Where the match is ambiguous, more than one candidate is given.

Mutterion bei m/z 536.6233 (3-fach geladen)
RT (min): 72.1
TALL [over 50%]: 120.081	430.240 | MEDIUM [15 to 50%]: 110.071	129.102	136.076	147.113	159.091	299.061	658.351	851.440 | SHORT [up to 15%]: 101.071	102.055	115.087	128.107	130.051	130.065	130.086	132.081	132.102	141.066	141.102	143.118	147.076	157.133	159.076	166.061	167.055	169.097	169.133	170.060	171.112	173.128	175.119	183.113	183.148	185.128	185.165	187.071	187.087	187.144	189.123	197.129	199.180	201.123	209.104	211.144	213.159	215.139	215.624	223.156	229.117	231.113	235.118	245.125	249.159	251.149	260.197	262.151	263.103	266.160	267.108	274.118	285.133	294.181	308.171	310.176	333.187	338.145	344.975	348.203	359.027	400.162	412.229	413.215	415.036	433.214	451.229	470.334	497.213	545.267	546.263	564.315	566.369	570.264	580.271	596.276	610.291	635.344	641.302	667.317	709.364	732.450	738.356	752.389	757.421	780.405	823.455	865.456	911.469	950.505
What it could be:
* LPHFDVAAVLDPASR | 99%
Modifications: none
Molecular formula: C73H114N20O21
Mass error: +0.8 ppm
Intensity explained: 41%
Bonds covered: 12 of 14
Protein match: UDP-glucose:glycoprotein glucosyltransferase (Uggt, Q09332)
Location: 964-978
Termini: one end was not made by the enzyme
Identified fragments:
y(4)	430.240
immonium F	120.081
immonium H	110.071
b(8)	851.440
y(6)	658.351
y(5)	545.267
y(1)	175.119
y(4) 2+	215.624
b(7)	780.405
int. PHFD	497.213
b(9)	950.505
int. PHFDVA	667.317
a(2)	183.148
y(4)-NH3	413.215
y(3)	333.187
b(2)	211.144
b(6)	709.364
b(5)	610.291
y(7)	757.421
int. HFD	400.162
y(2)-NH3	245.125
y(2)	262.151
y(4)-H2O	412.229
b(3)	348.203

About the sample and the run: The sample analysed here came from Drosophila melanogaster. The digesting enzyme was trypsin. The instrument in this experiment was Q Exactive; ions were fragmented by HCD.